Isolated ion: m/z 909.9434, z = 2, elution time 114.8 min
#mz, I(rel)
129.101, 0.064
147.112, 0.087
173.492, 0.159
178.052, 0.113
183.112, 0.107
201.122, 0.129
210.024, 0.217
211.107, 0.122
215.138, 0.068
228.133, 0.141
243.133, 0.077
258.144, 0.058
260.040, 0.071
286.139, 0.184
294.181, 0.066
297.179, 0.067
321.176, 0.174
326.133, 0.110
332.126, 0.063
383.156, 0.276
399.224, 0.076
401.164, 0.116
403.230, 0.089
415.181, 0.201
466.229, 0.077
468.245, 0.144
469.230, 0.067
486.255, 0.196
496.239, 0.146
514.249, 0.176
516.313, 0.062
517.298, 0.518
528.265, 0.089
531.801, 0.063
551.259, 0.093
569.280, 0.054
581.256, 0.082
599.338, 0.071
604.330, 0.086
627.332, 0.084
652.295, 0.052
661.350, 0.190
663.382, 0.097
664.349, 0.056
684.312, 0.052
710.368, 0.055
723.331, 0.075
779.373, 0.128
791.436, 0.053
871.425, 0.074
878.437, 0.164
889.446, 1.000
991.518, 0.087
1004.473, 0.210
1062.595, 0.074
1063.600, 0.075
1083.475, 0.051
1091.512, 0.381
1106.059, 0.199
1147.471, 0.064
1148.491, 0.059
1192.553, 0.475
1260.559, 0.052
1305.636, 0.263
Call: EVDGLLTSDPMGSPVSSK - 99%
Elemental formula: C76H127N19O30S
Share of listed intensity explained: 60%
Backbone bonds with an ion: 11 of 17
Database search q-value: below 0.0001
Source protein: Ataxin-2-like protein (Atxn2l, Q7TQH0)
Species: Mus musculus
Observed mass: 1817.872 Da
Explained peaks: 129.101 is y(1)-H2O; 147.112 is y(1); 201.122 is a(2); 211.107 is b(2)-H2O; 215.138 is int. LT; 286.139 is int. DGL; 321.176 is y(3); 326.133 is b(3)-H2O; 383.156 is b(4)-H2O; 399.224 is int. DGLL; 401.164 is b(4); 486.255 is a(5); 496.239 is b(5)-H2O; 514.249 is b(5); 517.298 is y(5); 599.338 is a(6); 604.330 is y(6); 627.332 is b(6); 661.350 is y(7); 710.368 is b(7)-H2O; 871.425 is y(9)-H2O; 889.446 is y(9); 1004.473 is y(10); 1091.512 is y(11); 1192.553 is y(12); 1305.636 is y(13)
Looks chimeric with: LNMEAINYM[Oxidation]AADGDFK/2 at m/z 909.91, with 228.133 is b(2); 294.181 is y(2); 466.229 is y(4); 581.256 is y(5); 652.295 is y(6); 723.331 is y(7); 1147.471 is y(10); 1260.559 is y(11)

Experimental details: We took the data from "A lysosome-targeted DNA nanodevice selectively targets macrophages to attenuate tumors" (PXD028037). The biological source of the sample is Mus musculus. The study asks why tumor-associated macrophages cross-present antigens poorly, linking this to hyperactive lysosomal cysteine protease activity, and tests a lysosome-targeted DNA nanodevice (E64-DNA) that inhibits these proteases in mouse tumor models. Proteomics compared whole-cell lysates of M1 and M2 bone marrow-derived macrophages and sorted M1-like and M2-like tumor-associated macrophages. Protease used: trypsin. Spectra were acquired by HCD fragmentation; the instrument was Orbitrap Fusion Lumos.